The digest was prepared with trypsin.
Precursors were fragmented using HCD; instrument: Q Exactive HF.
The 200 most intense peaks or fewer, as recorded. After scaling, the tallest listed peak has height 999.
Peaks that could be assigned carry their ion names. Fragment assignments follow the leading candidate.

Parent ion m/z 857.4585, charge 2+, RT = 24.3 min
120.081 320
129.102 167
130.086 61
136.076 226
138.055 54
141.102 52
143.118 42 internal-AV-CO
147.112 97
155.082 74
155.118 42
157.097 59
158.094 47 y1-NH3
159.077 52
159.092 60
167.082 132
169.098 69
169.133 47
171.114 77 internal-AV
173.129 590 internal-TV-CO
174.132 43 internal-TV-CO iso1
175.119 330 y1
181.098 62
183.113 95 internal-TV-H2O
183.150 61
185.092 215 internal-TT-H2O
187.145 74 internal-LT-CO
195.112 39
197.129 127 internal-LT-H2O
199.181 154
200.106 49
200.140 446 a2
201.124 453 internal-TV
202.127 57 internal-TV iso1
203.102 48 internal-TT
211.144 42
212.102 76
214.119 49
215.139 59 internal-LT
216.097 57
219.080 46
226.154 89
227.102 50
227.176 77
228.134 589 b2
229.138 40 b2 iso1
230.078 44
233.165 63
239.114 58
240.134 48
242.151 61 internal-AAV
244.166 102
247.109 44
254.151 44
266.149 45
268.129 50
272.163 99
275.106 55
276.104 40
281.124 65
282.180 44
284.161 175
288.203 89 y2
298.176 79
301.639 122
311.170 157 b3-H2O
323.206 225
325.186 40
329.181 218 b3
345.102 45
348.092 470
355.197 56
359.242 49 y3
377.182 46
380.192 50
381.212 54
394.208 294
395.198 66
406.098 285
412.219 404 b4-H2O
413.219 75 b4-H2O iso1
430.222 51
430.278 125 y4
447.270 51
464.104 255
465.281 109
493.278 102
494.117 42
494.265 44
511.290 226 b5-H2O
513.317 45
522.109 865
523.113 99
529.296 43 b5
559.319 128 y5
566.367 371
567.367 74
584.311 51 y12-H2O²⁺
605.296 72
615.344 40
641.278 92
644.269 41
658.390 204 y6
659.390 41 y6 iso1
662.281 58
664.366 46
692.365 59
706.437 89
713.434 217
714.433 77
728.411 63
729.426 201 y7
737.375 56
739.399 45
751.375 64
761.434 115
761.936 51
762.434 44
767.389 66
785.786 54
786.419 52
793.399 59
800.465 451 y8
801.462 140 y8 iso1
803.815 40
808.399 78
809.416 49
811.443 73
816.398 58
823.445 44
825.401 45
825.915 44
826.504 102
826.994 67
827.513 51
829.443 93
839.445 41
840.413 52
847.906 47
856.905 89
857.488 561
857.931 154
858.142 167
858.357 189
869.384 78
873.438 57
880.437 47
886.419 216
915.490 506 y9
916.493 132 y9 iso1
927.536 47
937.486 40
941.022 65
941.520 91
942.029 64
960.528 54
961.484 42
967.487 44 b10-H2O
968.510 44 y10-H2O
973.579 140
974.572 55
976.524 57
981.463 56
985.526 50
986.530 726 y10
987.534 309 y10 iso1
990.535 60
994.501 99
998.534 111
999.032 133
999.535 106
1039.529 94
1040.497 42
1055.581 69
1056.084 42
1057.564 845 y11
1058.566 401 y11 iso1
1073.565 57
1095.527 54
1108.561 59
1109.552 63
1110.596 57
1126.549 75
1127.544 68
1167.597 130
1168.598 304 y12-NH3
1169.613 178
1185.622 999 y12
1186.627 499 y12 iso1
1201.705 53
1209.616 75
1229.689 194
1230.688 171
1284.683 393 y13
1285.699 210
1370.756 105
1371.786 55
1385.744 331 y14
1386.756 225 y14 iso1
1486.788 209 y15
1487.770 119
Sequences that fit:
#1 NLTTVQAADAAVEAAIR: 99%
Theoretical neutral mass: 1712.9057 Da
Matched intensity: 45%
Order not shown by the fragments: N1-L2